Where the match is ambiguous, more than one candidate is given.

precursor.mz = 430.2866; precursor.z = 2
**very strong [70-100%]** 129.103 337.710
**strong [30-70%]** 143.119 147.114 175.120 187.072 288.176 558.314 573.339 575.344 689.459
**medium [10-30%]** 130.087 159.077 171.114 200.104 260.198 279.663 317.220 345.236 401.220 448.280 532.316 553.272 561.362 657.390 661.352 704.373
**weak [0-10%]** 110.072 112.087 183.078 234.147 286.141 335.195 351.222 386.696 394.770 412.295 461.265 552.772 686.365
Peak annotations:
| m/z | ion |
|---|---|
| 147.114 | y1 +K |
| 234.147 | y2 +S |
| 335.195 | y3 +T |
| 448.280 | y4 +L |
| 561.362 | y5 +L |
| 689.459 | y6 +K |
| 345.236 | y6 2+ |
| 394.770 | y7 2+ +V |
| 171.114 | b2 +AV |
| 412.295 | b4 +KL |
| 129.103 | y1-H2O |
| 130.087 | y1-NH3 |
| 143.119 | a2 |
Peptide call: AVKLLTSK - 99%
Modified residues: none; Elemental formula: C39H74N10O11; Calculated mass: 858.5539 Da; Explained intensity: 34%; Bonds covered: 7 of 7; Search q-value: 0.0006; Protein match: Small ribosomal subunit protein uS2 (rpsB, A0A8S0Y3Y4); Organism: Acididesulfobacillus acetoxydans; Order not fixed by the main ion series: none

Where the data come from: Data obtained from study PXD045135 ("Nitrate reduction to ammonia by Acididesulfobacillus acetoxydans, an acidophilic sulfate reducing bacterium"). Sample species: Acididesulfobacillus acetoxydans. The sample: strain: DSM 29876; material: cells; medium: anoxic basal medium with glycerol and yeast extract; time: mid-exponential phase; treatment: nitrate as electron acceptor (20 mM nitrate). The peptides result from digestion with trypsin. These are HCD spectra acquired on Orbitrap Exploris 480.